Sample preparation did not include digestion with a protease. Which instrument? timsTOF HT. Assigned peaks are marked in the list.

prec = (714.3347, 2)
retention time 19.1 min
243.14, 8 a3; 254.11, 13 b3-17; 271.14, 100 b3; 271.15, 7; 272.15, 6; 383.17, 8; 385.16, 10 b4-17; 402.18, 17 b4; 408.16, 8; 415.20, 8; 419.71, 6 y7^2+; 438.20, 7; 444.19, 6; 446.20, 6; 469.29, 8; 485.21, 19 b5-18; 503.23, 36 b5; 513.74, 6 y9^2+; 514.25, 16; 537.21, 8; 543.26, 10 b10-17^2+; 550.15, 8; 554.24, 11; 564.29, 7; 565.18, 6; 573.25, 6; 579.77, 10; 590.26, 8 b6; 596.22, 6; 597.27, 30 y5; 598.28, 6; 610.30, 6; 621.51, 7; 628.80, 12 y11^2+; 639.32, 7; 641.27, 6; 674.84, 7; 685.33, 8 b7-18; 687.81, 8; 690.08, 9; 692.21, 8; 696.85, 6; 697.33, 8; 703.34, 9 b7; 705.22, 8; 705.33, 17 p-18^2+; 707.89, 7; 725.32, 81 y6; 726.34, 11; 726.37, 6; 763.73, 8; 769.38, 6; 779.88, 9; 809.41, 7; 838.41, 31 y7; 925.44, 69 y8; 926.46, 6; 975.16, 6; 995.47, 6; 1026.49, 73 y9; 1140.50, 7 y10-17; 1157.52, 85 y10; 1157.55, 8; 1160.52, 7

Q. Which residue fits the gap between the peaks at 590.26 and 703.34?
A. Observed 113.08, residue mass 113.08, matched to leucine or isoleucine (L/I).

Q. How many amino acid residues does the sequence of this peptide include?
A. 13 residues long.

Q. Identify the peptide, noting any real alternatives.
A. NGVMTSIQDRYGS
Confidence: 0.99
Alternatives: -

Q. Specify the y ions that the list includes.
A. y5, y6, y7, y8, y9, y10 and y11.

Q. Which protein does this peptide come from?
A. ADP-ribosylation factor GTPase-activating protein 3 (Arfgap3, Q9D8S3), residues 511 to 523.